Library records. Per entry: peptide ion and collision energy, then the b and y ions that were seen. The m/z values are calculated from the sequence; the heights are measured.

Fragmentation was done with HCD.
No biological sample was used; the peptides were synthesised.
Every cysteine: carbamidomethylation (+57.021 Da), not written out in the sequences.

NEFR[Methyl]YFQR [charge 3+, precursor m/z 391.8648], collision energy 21
- mass: 175.119, abundance: 0.03, label: y1
- mass: 225.627, abundance: 0.03, label: y3^2
- mass: 244.093, abundance: 0.05, label: b2
- mass: 303.178, abundance: 0.30, label: y2
- mass: 307.158, abundance: 0.02, label: y4^2
- mass: 392.217, abundance: 0.36, label: y5^2
- mass: 450.246, abundance: 0.14, label: y3
- mass: 465.751, abundance: 1.00, label: y6^2
- mass: 530.272, abundance: 0.42, label: y7^2
- mass: 613.309, abundance: 0.06, label: y4

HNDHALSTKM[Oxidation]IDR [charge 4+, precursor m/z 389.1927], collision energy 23
- mass: 175.119, abundance: 0.14, label: y1
- mass: 252.601, abundance: 1.00, label: b4^2
- mass: 275.636, abundance: 0.29, label: y4^2
- mass: 288.120, abundance: 0.57, label: b5^2
- mass: 290.146, abundance: 0.14, label: y2
- mass: 344.662, abundance: 0.29, label: b6^2
- mass: 367.136, abundance: 0.14, label: b3
- mass: 384.514, abundance: 0.14, label: b10^3
- mass: 396.545, abundance: 0.14, label: y10^3
- mass: 403.230, abundance: 0.57, label: y3
- mass: 433.724, abundance: 0.71, label: y7^2
- mass: 472.902, abundance: 0.29, label: y12^3
- mass: 490.266, abundance: 0.86, label: y8^2
- mass: 502.749, abundance: 0.43, label: b9^2
- mass: 504.195, abundance: 0.43, label: b4
- mass: 525.784, abundance: 0.57, label: y9^2
- mass: 550.265, abundance: 0.29, label: y4

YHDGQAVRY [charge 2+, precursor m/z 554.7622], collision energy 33
- mass: 182.081, abundance: 0.02, label: y1
- mass: 301.130, abundance: 0.50, label: b2
- mass: 338.182, abundance: 0.03, label: y2
- mass: 416.156, abundance: 0.10, label: b3
- mass: 437.251, abundance: 0.02, label: y3
- mass: 464.225, abundance: 0.07, label: b8^2
- mass: 473.230, abundance: 0.77, label: y8^2
- mass: 508.288, abundance: 0.06, label: y4
- mass: 601.237, abundance: 0.01, label: b5
- mass: 636.346, abundance: 0.03, label: y5
- mass: 672.274, abundance: 0.02, label: b6
- mass: 693.368, abundance: 0.43, label: y6
- mass: 808.395, abundance: 1.00, label: y7
- mass: 945.454, abundance: 0.04, label: y8

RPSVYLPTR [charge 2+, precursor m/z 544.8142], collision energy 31
- mass: 175.119, abundance: 0.87, label: y1
- mass: 254.161, abundance: 0.04, label: b2
- mass: 276.167, abundance: 0.01, label: y2
- mass: 341.193, abundance: 0.02, label: b3
- mass: 358.708, abundance: 0.04, label: b6^2
- mass: 373.219, abundance: 0.13, label: y3
- mass: 407.235, abundance: 0.03, label: b7^2
- mass: 440.262, abundance: 0.06, label: b4
- mass: 457.758, abundance: 0.02, label: b8^2
- mass: 466.764, abundance: 0.22, label: y8^2
- mass: 486.303, abundance: 0.06, label: y4
- mass: 603.325, abundance: 0.19, label: b5
- mass: 649.367, abundance: 0.12, label: y5
- mass: 716.409, abundance: 0.78, label: b6
- mass: 748.435, abundance: 0.10, label: y6
- mass: 835.467, abundance: 0.15, label: y7
- mass: 914.509, abundance: 0.35, label: b8
- mass: 932.520, abundance: 1.00, label: y8

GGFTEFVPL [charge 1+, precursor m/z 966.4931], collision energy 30
- mass: 229.155, abundance: 0.93, label: y2
- mass: 328.223, abundance: 0.32, label: y3
- mass: 363.166, abundance: 0.50, label: b4
- mass: 492.209, abundance: 0.99, label: b5
- mass: 639.277, abundance: 1.00, label: b6
- mass: 738.346, abundance: 0.58, label: b7

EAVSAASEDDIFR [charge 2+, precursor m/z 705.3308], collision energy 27
- mass: 175.119, abundance: 0.04, label: y1
- mass: 201.087, abundance: 0.54, label: b2
- mass: 300.155, abundance: 0.15, label: b3
- mass: 322.187, abundance: 0.08, label: y2
- mass: 387.187, abundance: 0.05, label: b4
- mass: 435.271, abundance: 0.06, label: y3
- mass: 441.204, abundance: 0.01, label: y7^2
- mass: 458.225, abundance: 0.05, label: b5
- mass: 476.722, abundance: 0.02, label: y8^2
- mass: 512.241, abundance: 0.02, label: y9^2
- mass: 529.262, abundance: 0.04, label: b6
- mass: 550.298, abundance: 0.08, label: y4
- mass: 555.757, abundance: 0.03, label: y10^2
- mass: 605.291, abundance: 0.06, label: y11^2
- mass: 665.325, abundance: 0.14, label: y5
- mass: 794.368, abundance: 0.20, label: y6
- mass: 881.400, abundance: 0.81, label: y7
- mass: 952.437, abundance: 0.93, label: y8
- mass: 1023.474, abundance: 0.46, label: y9
- mass: 1110.506, abundance: 1.00, label: y10
- mass: 1209.575, abundance: 0.12, label: y11

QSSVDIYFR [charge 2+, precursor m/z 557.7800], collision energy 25
- mass: 175.119, abundance: 0.10, label: y1
- mass: 216.098, abundance: 0.18, label: b2
- mass: 303.130, abundance: 0.03, label: b3
- mass: 322.187, abundance: 0.22, label: y2
- mass: 402.198, abundance: 0.02, label: b4
- mass: 406.719, abundance: 0.04, label: y6^2
- mass: 450.235, abundance: 0.02, label: y7^2
- mass: 485.251, abundance: 0.79, label: y3
- mass: 517.225, abundance: 0.02, label: b5
- mass: 598.335, abundance: 0.44, label: y4
- mass: 713.362, abundance: 1.00, label: y5
- mass: 812.430, abundance: 0.14, label: y6
- mass: 899.462, abundance: 0.37, label: y7
- mass: 986.494, abundance: 0.11, label: y8

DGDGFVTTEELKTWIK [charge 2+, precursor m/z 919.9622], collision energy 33
- mass: 147.113, abundance: 0.27, label: y1
- mass: 173.056, abundance: 0.17, label: b2
- mass: 260.197, abundance: 0.23, label: y2
- mass: 288.083, abundance: 0.20, label: b3
- mass: 345.104, abundance: 0.45, label: b4
- mass: 446.276, abundance: 0.17, label: y3
- mass: 492.173, abundance: 0.58, label: b5
- mass: 547.324, abundance: 0.39, label: y4
- mass: 591.241, abundance: 0.12, label: b6
- mass: 624.845, abundance: 0.14, label: y10^2
- mass: 674.380, abundance: 0.10, label: y11^2
- mass: 675.419, abundance: 0.24, label: y5
- mass: 692.289, abundance: 0.05, label: b7
- mass: 747.914, abundance: 0.06, label: y12^2
- mass: 776.424, abundance: 0.10, label: y13^2
- mass: 788.503, abundance: 0.19, label: y6
- mass: 833.938, abundance: 0.05, label: y14^2
- mass: 917.545, abundance: 0.21, label: y7
- mass: 1046.588, abundance: 0.26, label: y8
- mass: 1051.422, abundance: 0.03, label: b10
- mass: 1147.636, abundance: 0.45, label: y9
- mass: 1164.505, abundance: 0.03, label: b11
- mass: 1248.683, abundance: 1.00, label: y10
- mass: 1347.752, abundance: 0.48, label: y11
- mass: 1393.648, abundance: 0.06, label: b13
- mass: 1551.842, abundance: 0.05, label: y13

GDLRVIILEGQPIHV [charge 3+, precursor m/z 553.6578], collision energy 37
- mass: 118.086, abundance: 0.03, label: y1
- mass: 173.056, abundance: 0.02, label: b2
- mass: 233.145, abundance: 0.06, label: y4^2
- mass: 255.145, abundance: 1.00, label: y2
- mass: 327.700, abundance: 0.05, label: b6^2
- mass: 368.229, abundance: 0.08, label: y3
- mass: 384.242, abundance: 0.02, label: b7^2
- mass: 442.241, abundance: 0.16, label: b4
- mass: 465.282, abundance: 0.57, label: y4
- mass: 541.309, abundance: 0.26, label: b5
- mass: 593.341, abundance: 0.02, label: y5
- mass: 609.366, abundance: 0.02, label: y11^2
- mass: 650.362, abundance: 0.25, label: y6
- mass: 654.393, abundance: 0.70, label: b6
- mass: 767.477, abundance: 0.68, label: b7
- mass: 779.405, abundance: 0.18, label: y7
- mass: 880.561, abundance: 0.18, label: b8
- mass: 892.489, abundance: 0.09, label: y8
- mass: 1005.573, abundance: 0.01, label: y9
- mass: 1009.604, abundance: 0.04, label: b9
- mass: 1066.625, abundance: 0.01, label: b10

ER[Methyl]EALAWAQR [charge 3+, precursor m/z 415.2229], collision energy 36
- mass: 175.119, abundance: 0.41, label: y1
- mass: 215.108, abundance: 0.01, label: b3^2
- mass: 300.167, abundance: 0.07, label: b2
- mass: 303.178, abundance: 0.20, label: y2
- mass: 374.215, abundance: 1.00, label: y3
- mass: 429.209, abundance: 0.29, label: b3
- mass: 500.246, abundance: 0.62, label: b4
- mass: 560.294, abundance: 0.69, label: y4
- mass: 613.330, abundance: 0.45, label: b5
- mass: 631.331, abundance: 0.32, label: y5
- mass: 684.367, abundance: 0.28, label: b6
- mass: 744.415, abundance: 0.01, label: y6

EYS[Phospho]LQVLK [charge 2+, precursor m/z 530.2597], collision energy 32
- mass: 147.113, abundance: 1.00, label: y1
- mass: 260.197, abundance: 0.88, label: y2
- mass: 293.113, abundance: 0.04, label: b2
- mass: 359.265, abundance: 0.61, label: y3
- mass: 460.112, abundance: 0.02, label: b3
- mass: 465.738, abundance: 0.03, label: y7^2
- mass: 487.324, abundance: 0.83, label: y4
- mass: 600.408, abundance: 0.20, label: y5
- mass: 767.406, abundance: 0.26, label: y6

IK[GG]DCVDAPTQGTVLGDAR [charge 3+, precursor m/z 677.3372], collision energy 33
- mass: 175.119, abundance: 0.10, label: y1
- mass: 181.095, abundance: 0.10, label: y3^2
- mass: 246.156, abundance: 0.94, label: y2
- mass: 356.229, abundance: 0.10, label: b2
- mass: 361.183, abundance: 0.05, label: y3
- mass: 418.204, abundance: 0.43, label: y4
- mass: 423.195, abundance: 0.15, label: b6^2
- mass: 471.256, abundance: 0.07, label: b3
- mass: 531.289, abundance: 0.53, label: y5
- mass: 557.796, abundance: 0.11, label: y11^2
- mass: 630.357, abundance: 0.33, label: y6
- mass: 631.287, abundance: 0.07, label: b4
- mass: 650.304, abundance: 0.04, label: b11^2
- mass: 730.355, abundance: 0.12, label: b5
- mass: 731.405, abundance: 0.26, label: y7
- mass: 788.426, abundance: 1.00, label: y8
- mass: 845.382, abundance: 0.22, label: b6
- mass: 916.419, abundance: 0.73, label: b7
- mass: 1013.472, abundance: 0.03, label: b8
- mass: 1017.532, abundance: 0.28, label: y10
- mass: 1114.585, abundance: 0.22, label: y11

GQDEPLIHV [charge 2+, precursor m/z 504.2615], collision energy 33
- mass: 118.086, abundance: 0.01, label: y1
- mass: 186.087, abundance: 0.44, label: b2
- mass: 255.145, abundance: 1.00, label: y2
- mass: 289.687, abundance: 0.09, label: y5^2
- mass: 301.114, abundance: 0.18, label: b3
- mass: 368.229, abundance: 0.24, label: y3
- mass: 430.157, abundance: 0.02, label: b4
- mass: 481.313, abundance: 0.08, label: y4
- mass: 578.366, abundance: 0.63, label: y5
- mass: 707.409, abundance: 0.05, label: y6
- mass: 822.436, abundance: 0.27, label: y7

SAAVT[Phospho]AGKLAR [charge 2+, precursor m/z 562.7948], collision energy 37
- mass: 159.076, abundance: 0.84, label: b2
- mass: 175.119, abundance: 0.43, label: y1
- mass: 230.114, abundance: 1.00, label: b3
- mass: 246.156, abundance: 0.12, label: y2
- mass: 272.682, abundance: 0.04, label: y5^2
- mass: 308.200, abundance: 0.06, label: y6^2
- mass: 329.182, abundance: 0.06, label: b4
- mass: 359.240, abundance: 0.18, label: y3
- mass: 483.760, abundance: 0.06, label: y9^2
- mass: 487.335, abundance: 0.10, label: y4
- mass: 544.357, abundance: 0.91, label: y5
- mass: 615.394, abundance: 0.73, label: y6
- mass: 796.408, abundance: 0.04, label: y7
- mass: 966.513, abundance: 0.03, label: y9